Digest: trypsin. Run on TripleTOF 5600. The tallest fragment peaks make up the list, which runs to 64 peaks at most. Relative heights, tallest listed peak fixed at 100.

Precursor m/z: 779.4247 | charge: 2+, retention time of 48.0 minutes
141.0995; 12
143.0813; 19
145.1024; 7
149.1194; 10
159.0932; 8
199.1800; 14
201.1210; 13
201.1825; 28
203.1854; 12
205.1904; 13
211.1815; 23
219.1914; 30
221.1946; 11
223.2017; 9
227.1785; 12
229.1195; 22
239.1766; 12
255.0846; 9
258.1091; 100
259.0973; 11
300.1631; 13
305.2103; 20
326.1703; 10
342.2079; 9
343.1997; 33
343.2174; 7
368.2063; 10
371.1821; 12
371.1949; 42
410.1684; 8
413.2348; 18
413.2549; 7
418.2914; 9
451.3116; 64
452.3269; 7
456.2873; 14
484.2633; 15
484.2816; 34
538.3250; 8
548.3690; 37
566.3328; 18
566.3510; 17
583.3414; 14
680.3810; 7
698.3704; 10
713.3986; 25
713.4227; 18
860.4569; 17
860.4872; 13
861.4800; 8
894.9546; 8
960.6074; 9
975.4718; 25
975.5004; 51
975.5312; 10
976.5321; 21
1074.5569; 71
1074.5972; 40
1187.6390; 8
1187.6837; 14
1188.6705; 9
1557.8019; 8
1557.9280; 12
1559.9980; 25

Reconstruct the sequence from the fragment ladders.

The precursor, m/z 779.4247 with charge state 2+, has neutral mass 1556.835 Da.

Reading from the C-terminal end, the y series starts at water plus a proton (19.018):
y1 451.3116: +432.2938 = K(+304.21)
y2 566.3510: +115.0394 = D
y3 713.4227: +147.0717 = F
y4 860.4872: +147.0645 = F
y5 975.5004: +115.0132 = D
y7 1187.6390: +212.1386 = possibly L/I + V (order not shown)
Taking the last y ion from MH+ leaves 370.20 = unidentified residues

b ions, from the N-terminus, starting at a proton (1.007):
b2 143.0813: +142.0740 = a mass that would fit A + A
b3 258.1091: +115.0278 = D
b4 371.1949: +113.0858 = L/I
b5 484.2816: +113.0867 = L/I
b6 583.3414: +99.0598 = V
b7 698.3704: +115.0290 = D

So far the sequence reads [142.0740]DLLVDFFDK(+304.21), with masses in place of the unread parts. I and L are not distinguished.

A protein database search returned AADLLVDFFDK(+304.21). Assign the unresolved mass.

142.0740: AA, 142.074 by calculation
Its calculated mass is 1556.839 Da, and the precursor gives 1556.835.

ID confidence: 0.99
Labelled peaks:
451.31	y1
566.35	y2
713.42	y3
860.49	y4
975.50	y5
1074.60	y6
1187.64	y7
143.08	b2
258.11	b3
371.19	b4
484.28	b5
583.34	b6
698.37	b7
343.20	a4